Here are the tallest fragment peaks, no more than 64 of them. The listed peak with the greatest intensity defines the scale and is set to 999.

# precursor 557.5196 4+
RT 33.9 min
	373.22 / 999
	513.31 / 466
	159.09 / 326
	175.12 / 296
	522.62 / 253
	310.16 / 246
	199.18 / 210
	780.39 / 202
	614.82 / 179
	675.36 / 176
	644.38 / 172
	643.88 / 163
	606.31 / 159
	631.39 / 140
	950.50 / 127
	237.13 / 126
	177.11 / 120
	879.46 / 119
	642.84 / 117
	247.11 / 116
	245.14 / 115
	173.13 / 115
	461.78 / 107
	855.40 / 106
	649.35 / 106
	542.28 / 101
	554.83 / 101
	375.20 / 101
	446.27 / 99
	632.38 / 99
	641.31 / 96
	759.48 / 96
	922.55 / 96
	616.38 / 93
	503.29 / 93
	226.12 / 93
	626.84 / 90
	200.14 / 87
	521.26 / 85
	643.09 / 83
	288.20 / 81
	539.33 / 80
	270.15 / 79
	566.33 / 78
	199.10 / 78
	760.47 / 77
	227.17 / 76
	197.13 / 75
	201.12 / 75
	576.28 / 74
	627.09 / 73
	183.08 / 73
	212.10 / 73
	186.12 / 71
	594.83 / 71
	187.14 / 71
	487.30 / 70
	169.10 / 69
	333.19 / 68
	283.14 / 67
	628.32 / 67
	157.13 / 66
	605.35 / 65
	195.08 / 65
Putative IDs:
* EGLAKC(+57.02)VDWSMAVMKTGTDK 90%
Modified residues: carbamidomethylation on C6
Elemental formula: C94H155N25O31S3
Theoretical neutral mass: 2226.0483 Da
Precursor mass error: +0.4 ppm
Bonds covered: 5 of 19
Protein match: Staphylococcal nuclease domain-containing protein 1 (Tudor-SN, Q9W0S7)
Protein's organism: Drosophila melanogaster
Neutral mass: 2226.049 Da
Peak labels: 159.09 -> imm(W) | 780.39 -> y7 | 950.50 -> y9 | 879.46 -> y8 | 855.40 -> b8-H2O | 649.35 -> y6 | 641.31 -> b6-H2O | 521.26 -> y5

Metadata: Source organism: Drosophila melanogaster. Sample details: material: ovary; genotype: transgenic Zucchini-TurboID; treatment: bait: Zucchini-TurboID; extract: streptavidin-enriched biotinylated peptides. Digestion: trypsin. The peptide ions were fragmented by HCD; the mass spectrometer was Orbitrap Eclipse.